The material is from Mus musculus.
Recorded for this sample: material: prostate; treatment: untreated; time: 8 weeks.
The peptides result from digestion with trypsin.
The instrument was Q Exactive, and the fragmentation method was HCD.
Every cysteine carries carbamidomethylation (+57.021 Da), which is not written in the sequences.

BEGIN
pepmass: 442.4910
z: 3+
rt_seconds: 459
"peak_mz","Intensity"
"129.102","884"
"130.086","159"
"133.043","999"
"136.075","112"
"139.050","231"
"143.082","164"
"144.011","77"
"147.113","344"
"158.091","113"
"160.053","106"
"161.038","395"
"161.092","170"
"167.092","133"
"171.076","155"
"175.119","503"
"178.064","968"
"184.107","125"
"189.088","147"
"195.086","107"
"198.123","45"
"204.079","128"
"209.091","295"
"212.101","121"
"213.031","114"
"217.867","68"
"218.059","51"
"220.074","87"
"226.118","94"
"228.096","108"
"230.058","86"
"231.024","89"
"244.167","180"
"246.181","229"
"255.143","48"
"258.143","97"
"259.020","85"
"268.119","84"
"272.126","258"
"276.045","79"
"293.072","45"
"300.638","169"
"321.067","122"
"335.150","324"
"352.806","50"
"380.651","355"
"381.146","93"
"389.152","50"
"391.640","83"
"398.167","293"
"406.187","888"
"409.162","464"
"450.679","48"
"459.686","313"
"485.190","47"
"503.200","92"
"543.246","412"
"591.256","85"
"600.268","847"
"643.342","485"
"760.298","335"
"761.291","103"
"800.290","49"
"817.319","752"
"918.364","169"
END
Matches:
#1 CCSTGCGHACR | secure
Molecular formula: C46H76N20O18S4 | Calculated monoisotopic mass: 1324.4529 Da | Error: -1.3 ppm | Intensity explained: 53% | Bonds covered: 9 of 10 | Species: Mus musculus
Marked peaks:
* 175.119 = y1 +R
* 335.150 = y2 +C
* 406.187 = y3 +A
* 543.246 = y4 +H
* 272.126 = y4 2+
* 600.268 = y5 +G
* 300.638 = y5 2+
* 760.298 = y6 +C
* 380.651 = y6 2+
* 817.319 = y7 +G
* 409.162 = y7 2+
* 918.364 = y8 +T
* 459.686 = y8 2+
* 503.200 = y9 2+ +S
* 321.067 = b2 +CC
* 158.091 = y1-NH3
* 195.086 = y3-NH3 2+
* 800.290 = y7-NH3
* 450.679 = y8-H2O 2+
* 133.043 = a1
* 293.072 = a2
* 161.092 = internal-ST-CO
* 171.076 = internal-ST-H2O
* 189.088 = internal-ST
* 218.059 = internal-GC